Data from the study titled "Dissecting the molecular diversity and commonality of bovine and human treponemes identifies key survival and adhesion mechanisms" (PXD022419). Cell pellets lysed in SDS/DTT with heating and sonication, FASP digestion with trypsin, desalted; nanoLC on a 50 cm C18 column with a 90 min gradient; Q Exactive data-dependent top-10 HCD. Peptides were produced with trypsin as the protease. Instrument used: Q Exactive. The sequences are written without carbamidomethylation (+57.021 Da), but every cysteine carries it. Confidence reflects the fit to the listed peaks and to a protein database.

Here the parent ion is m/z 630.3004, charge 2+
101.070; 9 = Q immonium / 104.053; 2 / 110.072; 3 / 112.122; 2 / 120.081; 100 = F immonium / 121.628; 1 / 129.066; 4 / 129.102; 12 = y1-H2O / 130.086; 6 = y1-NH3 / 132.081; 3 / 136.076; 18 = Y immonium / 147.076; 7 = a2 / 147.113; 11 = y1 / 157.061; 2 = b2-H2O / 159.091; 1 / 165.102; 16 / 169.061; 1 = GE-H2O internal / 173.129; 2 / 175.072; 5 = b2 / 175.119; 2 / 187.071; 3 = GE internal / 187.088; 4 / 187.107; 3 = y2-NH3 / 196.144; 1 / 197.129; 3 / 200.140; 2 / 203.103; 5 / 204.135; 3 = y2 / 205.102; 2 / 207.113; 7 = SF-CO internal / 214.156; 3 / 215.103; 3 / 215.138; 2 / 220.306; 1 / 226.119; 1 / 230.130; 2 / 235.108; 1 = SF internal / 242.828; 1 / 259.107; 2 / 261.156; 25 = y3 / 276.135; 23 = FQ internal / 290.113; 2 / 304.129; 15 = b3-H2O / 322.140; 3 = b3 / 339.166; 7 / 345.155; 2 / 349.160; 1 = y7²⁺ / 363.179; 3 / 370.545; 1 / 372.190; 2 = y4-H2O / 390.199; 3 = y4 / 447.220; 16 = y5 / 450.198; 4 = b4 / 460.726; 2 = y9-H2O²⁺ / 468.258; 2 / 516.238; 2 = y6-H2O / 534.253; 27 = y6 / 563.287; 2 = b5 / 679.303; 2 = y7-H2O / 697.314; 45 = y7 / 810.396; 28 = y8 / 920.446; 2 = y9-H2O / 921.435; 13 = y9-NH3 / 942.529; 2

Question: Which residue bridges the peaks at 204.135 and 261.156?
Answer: That is a gap of 57.021, so it matches glycine (G) (residue mass 57.021).

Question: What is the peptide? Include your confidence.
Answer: SSFQIYSGEGGK (very high)

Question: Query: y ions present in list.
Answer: y1, y2, y3, y4, y5, y6, y7 and y8.